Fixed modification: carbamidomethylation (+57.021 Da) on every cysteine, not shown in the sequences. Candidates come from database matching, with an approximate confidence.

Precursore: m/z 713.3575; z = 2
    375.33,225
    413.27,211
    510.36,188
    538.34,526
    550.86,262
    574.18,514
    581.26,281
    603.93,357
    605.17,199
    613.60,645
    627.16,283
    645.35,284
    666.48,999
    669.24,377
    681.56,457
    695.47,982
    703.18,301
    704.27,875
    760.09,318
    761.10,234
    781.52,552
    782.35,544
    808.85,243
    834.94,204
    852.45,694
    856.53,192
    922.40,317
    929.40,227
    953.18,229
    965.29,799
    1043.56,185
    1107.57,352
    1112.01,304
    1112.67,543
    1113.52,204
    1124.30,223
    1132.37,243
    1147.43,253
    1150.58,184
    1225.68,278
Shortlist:
* TVLM(ox)LADQM(diox)ISR [0.90]
PTMs: oxidation on M4 and dioxidation on M9
Chemical formula: C58H104N16O21S2
Backbone bonds with an ion: 8 of 11
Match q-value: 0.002
Ions assigned:
mz,ion
375.33,y(3)
538.34,y(4)
666.48,y(5)
781.52,y(6)
852.45,y(7)
965.29,y(8)
1112.67,y(9)
1225.68,y(10)
613.60,y(10)++
574.18,b(5)
645.35,b(6)
704.27,precursor-H2O++
1113.52,y(9) iso1

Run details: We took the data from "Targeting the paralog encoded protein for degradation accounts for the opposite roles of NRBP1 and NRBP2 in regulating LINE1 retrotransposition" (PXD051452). Sampled organism(s): Homo sapiens. Experimental condition: strain: MCF-7; material: cells; extract: immunoprecipitate, in-gel trypsin digest. Digest: trypsin. MS2 resolution: low (0.5 m/z tolerance).